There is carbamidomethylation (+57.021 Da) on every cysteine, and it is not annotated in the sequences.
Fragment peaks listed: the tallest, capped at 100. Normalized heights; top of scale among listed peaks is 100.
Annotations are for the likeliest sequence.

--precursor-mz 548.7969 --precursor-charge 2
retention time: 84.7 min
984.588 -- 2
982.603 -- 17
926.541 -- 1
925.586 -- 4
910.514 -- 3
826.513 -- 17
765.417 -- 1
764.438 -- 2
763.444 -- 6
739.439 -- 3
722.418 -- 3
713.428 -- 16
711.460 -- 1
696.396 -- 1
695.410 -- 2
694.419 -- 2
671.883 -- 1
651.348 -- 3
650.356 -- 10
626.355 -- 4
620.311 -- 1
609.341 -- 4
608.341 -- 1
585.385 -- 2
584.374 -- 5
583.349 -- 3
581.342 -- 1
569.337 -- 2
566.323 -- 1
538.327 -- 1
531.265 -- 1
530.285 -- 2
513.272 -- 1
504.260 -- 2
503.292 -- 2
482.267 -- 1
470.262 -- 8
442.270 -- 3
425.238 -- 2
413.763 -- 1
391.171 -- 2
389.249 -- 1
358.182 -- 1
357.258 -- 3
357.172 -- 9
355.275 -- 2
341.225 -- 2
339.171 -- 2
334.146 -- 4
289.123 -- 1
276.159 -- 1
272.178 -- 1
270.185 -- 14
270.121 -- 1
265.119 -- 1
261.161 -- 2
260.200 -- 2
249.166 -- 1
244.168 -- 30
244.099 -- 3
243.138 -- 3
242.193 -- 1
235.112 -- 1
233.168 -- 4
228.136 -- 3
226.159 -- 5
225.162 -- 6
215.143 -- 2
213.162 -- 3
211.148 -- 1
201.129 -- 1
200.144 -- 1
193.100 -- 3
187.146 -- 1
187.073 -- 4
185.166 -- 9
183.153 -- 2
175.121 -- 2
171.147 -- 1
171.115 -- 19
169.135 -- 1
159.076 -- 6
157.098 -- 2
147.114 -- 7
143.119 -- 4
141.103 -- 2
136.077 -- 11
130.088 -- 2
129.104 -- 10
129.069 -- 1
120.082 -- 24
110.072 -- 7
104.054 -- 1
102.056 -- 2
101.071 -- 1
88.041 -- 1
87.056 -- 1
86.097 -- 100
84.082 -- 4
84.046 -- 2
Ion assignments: immonium E-H2O at 84.046, immonium K-NH3 at 84.082, immonium L/I at 86.097, immonium N at 87.056, a1 at 88.041, immonium E at 102.056, immonium F at 120.082, y1-H2O at 129.104, y1-NH3 at 130.088, y1 at 147.114, a2 at 159.076, b2 at 187.073, y2 at 260.200, b3 at 334.146, y4 at 503.292, y5 at 650.356, y6 at 763.444, y7 at 910.514
First choice: DAFLFNELK
ID confidence: moderate
Other contenders: none

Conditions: Derived from Homo sapiens. The sample: strain: HK-2; material: cells; treatment: sodium oxalate. Digestion: trypsin. Which instrument and fragmentation? Q Exactive and HCD.